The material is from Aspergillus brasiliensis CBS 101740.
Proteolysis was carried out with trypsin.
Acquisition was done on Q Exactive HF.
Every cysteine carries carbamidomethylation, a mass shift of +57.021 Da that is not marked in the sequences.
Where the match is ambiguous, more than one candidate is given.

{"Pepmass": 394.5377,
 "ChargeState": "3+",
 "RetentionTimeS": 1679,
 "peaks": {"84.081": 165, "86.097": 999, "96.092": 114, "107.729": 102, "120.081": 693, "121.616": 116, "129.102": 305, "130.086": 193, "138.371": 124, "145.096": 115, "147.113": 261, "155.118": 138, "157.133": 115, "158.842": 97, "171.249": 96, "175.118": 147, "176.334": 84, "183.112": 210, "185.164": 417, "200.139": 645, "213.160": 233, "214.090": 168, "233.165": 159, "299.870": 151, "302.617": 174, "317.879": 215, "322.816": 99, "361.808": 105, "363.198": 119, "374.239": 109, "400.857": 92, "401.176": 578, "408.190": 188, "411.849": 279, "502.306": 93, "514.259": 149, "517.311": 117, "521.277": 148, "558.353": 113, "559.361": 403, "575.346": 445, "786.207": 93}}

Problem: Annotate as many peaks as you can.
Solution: 86.097 = imm L/I, 120.081 = imm F, 401.176 = b3, 129.102 = y1-H2O, 147.113 = y1, 130.086 = y1-NH3, 408.190 = y3, 84.081 = imm K-NH3, 514.259 = b4, 521.277 = y4

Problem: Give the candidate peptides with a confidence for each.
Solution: REDIFICTK
Est. probability: 99%

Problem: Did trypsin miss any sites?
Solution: n = 1; after R1.